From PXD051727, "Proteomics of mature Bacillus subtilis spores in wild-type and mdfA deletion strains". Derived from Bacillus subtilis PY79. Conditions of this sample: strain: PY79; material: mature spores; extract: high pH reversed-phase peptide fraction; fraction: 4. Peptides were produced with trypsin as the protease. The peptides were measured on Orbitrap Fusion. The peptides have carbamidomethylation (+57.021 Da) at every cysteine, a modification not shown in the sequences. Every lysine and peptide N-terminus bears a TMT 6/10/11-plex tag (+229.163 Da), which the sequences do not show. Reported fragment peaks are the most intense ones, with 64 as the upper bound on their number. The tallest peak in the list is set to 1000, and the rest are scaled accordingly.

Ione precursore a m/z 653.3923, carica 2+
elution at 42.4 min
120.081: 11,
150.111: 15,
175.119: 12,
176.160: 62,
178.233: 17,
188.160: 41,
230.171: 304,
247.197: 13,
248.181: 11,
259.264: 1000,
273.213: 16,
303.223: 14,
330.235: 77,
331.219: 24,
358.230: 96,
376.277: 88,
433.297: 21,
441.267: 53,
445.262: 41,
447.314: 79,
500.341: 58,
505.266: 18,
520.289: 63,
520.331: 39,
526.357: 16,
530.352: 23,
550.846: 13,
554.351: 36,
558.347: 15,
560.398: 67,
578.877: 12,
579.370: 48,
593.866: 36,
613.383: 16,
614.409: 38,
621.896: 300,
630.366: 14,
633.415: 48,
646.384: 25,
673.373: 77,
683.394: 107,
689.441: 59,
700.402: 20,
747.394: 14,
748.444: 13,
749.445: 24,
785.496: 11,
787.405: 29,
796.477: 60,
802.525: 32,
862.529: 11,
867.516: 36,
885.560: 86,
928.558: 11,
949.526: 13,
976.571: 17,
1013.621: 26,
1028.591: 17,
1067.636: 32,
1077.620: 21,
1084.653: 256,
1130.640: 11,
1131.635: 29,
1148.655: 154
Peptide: TNIDLSGK (0.90)
Formula: C51[13C]8H102N12[15N]2O18
Intensity explained: 18%
Cleavages seen: 7 of 7
Stretches of unproven order: none
Marked peaks:
cleaved tag	230.171
a1	303.223
b1	331.219
y1	376.277
y2	433.297
b2	445.262
y3	520.331
a3	530.352
b3	558.347
y4	633.415
b4	673.373
y5	748.444
Likely also present: QM(ox)IELAK (2+, m/z 653.89): y2 447.314, b2 505.266, y3 560.398, y4 689.441, b4 747.394, y5 802.525